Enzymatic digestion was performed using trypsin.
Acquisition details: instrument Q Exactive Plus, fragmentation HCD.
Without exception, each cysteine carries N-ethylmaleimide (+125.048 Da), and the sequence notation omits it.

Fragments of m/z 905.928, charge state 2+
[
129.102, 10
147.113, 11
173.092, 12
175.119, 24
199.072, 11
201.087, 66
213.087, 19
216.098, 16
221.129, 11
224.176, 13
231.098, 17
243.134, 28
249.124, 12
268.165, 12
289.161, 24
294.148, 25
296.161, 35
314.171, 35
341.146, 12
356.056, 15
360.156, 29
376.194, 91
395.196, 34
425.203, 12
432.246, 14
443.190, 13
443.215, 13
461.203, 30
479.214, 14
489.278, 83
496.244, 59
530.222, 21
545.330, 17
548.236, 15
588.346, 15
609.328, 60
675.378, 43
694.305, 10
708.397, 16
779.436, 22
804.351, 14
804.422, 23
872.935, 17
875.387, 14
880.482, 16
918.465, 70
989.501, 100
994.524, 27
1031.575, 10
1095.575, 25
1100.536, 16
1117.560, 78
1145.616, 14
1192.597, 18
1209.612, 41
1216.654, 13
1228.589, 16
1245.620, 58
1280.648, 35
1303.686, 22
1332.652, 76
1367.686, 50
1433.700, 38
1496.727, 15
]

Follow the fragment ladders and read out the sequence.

Taking the precursor at m/z 905.928 with its charge of 2+, we get a neutral mass of 1809.841 Da.

y ladder (C-terminus first), start = water + proton (19.018):
y1 175.119: +156.101 = R
y2 289.161: +114.042 = N
y3 376.194: +87.033 = S
y4 489.278: +113.084 = L/I
y5 588.346: +99.068 = V
y6 675.378: +87.032 = S
y7 804.422: +129.044 = E
y8 918.465: +114.043 = N
y9 989.501: +71.036 = A
y10 1117.560: +128.059 = Q
y11 1245.620: +128.060 = Q
y12 1332.652: +87.032 = S
y13 1433.700: +101.048 = T
The last y ion falls 377.15 short of MH+, which corresponds to an unread stretch

The b series is read from the N-terminus and starts from a proton (1.007):
b2 231.098: +230.091 = perhaps E + T, or M + V (order unknown)
b4 479.214: +248.116 = perhaps F + T (order unknown)
b6 694.305: +215.091 = perhaps N + T, or Q + S (order unknown)

The complement of y 1433.700 lies 147.06 from b 231.098: F

Combined: [230.091]FTSQQANESVLSNR. These steps give only the mass of each gap. Mass does not tell L from I, so L stands for either.

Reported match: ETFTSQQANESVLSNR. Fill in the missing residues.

ET accounts for the 230.091 gap (calc. 230.090).
Peptide mass: 1809.849 Da (calculated).

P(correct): 0.99
Peak identities:
y(1): 175.119
y(2): 289.161
y(3): 376.194
y(4): 489.278
y(5): 588.346
y(6): 675.378
y(7): 804.422
y(8): 918.465
y(9): 989.501
y(10): 1117.560
y(11): 1245.620
y(12): 1332.652
y(13): 1433.700
b(2): 231.098
b(4): 479.214
b(6): 694.305
y(10)-17: 1100.536
y(11)-17: 1228.589
b(2)-18: 213.087
b(3)-18: 360.156
b(4)-18: 461.203
b(5)-18: 548.236
b(7)-18: 804.351
b(8)-18: 875.387
int(SQ): 216.098
int(TF-28): 221.129
int(TF): 249.124
int(QANE): 443.190